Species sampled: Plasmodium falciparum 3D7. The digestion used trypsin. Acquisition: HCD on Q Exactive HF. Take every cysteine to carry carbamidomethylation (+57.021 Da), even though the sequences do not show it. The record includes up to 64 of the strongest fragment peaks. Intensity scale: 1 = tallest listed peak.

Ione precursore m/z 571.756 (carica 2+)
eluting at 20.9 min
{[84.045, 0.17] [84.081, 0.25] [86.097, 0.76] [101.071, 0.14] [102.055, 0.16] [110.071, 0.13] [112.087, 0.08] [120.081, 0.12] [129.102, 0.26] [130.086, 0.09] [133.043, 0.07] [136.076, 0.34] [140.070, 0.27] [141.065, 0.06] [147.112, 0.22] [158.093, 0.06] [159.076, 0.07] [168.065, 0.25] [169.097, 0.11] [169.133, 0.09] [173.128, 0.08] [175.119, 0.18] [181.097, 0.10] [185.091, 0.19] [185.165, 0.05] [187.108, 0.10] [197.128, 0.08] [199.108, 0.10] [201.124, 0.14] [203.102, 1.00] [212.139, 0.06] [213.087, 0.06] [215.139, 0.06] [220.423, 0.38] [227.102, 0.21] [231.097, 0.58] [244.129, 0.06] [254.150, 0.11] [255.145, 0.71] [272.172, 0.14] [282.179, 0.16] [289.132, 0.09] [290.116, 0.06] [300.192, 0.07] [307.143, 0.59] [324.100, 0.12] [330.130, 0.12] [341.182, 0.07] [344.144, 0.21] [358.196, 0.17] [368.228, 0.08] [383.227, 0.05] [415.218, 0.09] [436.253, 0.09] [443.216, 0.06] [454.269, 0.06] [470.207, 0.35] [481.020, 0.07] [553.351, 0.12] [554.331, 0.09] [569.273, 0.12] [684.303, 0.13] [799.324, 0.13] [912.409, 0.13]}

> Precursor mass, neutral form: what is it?
1141.497 Da, from (m/z − 1.00728) × 2.

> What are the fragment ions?
a2 at 203.10, Imm-L/I at 86.10, y2 at 307.14, b2 at 231.10, y3 at 470.21, Imm-Y at 136.08, y1-H2O at 129.10, Imm-K-NH3 at 84.08, y1 at 147.11, int LDD at 344.14, Imm-E-H2O at 84.05, Imm-E at 102.06, y7 at 912.41, y5 at 684.30, y6 at 799.32, y4 at 569.27, int YC at 324.10, int DDV at 330.13, y2-H2O at 289.13, y1-NH3 at 130.09, Imm-C(cam) at 133.04, int LDDV at 443.22, y2-NH3 at 290.12, b2-H2O at 213.09

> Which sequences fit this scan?
1. TELDDVYCK - 99%